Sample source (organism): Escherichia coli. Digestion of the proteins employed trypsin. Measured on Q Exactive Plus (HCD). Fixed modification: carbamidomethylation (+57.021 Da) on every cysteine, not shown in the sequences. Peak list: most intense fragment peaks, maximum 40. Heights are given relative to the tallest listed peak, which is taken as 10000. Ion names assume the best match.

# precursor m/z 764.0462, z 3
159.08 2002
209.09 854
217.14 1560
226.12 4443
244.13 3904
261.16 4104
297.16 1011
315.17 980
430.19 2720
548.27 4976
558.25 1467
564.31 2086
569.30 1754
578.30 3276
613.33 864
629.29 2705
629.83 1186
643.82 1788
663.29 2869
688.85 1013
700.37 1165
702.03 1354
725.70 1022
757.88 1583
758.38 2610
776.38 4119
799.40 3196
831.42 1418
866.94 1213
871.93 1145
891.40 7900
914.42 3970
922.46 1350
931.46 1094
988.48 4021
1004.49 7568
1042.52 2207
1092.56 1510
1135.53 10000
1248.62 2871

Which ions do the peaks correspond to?
159.08 -> a2, 244.13 -> y2-NH3, 261.16 -> y2, 297.16 -> b3-H2O, 315.17 -> b3, 430.19 -> b4, 548.27 -> y5, 558.25 -> b5, 569.30 -> b11-H2O++, 578.30 -> b11++, 629.29 -> b6, 643.82 -> b12++, 663.29 -> y6, 688.85 -> y12++, 700.37 -> b13++, 702.03 -> y19+++, 725.70 -> y20+++, 757.88 -> b14++, 758.38 -> prec-NH3+++, 776.38 -> y7, 799.40 -> b8, 831.42 -> y15++, 866.94 -> y16++, 871.93 -> b16++, 891.40 -> y8, 914.42 -> b9, 922.46 -> y17-NH3++, 988.48 -> y18++, 1004.49 -> y9, 1042.52 -> b10, 1135.53 -> y10, 1248.62 -> y11

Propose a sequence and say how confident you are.
DAKDQAGIDKIMIDLDGTENK
Confidence: 99%